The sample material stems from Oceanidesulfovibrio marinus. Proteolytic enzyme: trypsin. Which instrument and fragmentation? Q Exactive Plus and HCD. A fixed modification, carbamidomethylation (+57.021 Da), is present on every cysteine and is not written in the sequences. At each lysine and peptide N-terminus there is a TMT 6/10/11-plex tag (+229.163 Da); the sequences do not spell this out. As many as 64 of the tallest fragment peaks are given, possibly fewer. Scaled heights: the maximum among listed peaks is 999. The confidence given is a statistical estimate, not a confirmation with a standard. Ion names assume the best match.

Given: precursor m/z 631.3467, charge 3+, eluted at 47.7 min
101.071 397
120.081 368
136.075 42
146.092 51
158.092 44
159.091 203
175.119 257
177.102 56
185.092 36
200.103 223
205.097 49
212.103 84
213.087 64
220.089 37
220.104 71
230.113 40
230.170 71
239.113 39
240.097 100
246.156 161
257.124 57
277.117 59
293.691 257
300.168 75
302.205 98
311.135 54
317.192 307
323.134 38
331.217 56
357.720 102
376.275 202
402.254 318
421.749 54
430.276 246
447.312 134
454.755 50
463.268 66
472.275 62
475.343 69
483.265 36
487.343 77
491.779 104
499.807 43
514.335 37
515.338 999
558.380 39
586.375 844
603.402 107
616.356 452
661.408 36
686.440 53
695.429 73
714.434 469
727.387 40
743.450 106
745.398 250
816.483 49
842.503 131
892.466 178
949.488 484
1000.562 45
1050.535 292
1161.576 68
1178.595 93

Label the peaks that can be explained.
101.071 -> immonium Q, 120.081 -> immonium F, 158.092 -> y1-NH3, 159.091 -> immonium W, 175.119 -> y1, 177.102 -> GF-CO internal, 200.103 -> AQ internal, 205.097 -> GF internal, 212.103 -> QT-H2O internal, 230.113 -> QT internal, 230.170 -> tag ion, 246.156 -> y2, 257.124 -> QQ internal, 277.117 -> FE internal, 300.168 -> y3-NH3, 317.192 -> y3, 331.217 -> b1, 402.254 -> b2, 430.276 -> y4, 487.343 -> a3, 515.338 -> b3, 558.380 -> a4, 586.375 -> b4, 616.356 -> y5, 686.440 -> a5, 714.434 -> b5, 727.387 -> y6-H2O, 745.398 -> y6, 892.466 -> y7, 949.488 -> y8, 1000.562 -> b8, 1050.535 -> y9, 1161.576 -> y10-NH3, 1178.595 -> y10

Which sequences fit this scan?
1. TALAQQTGFEWLAAR: near certain, 99%

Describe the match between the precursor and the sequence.
Expected m/z 631.3458; deviation +1.5 ppm.